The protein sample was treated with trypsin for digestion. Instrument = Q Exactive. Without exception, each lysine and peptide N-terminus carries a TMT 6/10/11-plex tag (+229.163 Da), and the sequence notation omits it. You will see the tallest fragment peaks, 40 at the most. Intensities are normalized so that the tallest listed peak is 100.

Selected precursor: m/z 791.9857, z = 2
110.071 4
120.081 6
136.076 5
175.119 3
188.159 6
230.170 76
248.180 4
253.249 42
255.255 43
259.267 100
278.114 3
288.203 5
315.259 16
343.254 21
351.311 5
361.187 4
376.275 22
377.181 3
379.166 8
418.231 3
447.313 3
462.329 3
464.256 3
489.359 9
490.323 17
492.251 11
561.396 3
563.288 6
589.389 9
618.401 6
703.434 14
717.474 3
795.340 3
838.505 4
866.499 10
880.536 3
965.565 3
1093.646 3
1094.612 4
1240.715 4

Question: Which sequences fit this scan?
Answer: IFVNYVEIK
Match probability: 0.99

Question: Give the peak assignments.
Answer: 120.081 -> imm. F; 136.076 -> imm. Y; 230.170 -> cleaved tag; 315.259 -> a_1; 343.254 -> b_1; 361.187 -> int(FVN); 376.275 -> y_1; 377.181 -> int(VNY); 462.329 -> a_2; 489.359 -> y_2; 490.323 -> b_2; 561.396 -> a_3; 589.389 -> b_3; 618.401 -> y_3; 703.434 -> b_4; 717.474 -> y_4; 838.505 -> a_5; 866.499 -> b_5; 880.536 -> y_5; 965.565 -> b_6; 1093.646 -> y_7; 1094.612 -> b_7; 1240.715 -> y_8

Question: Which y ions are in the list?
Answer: y1, y2, y3, y4, y5, y7 and y8.

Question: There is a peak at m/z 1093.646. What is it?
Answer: m/z 1093.646 corresponds to y_7, i.e. the last 7 residues (VNYVEIK), charge 1+.

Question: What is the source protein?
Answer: Provicilin (P02855, Pisum sativum), residues 98 to 106; it is shared, with other genes numbering 4.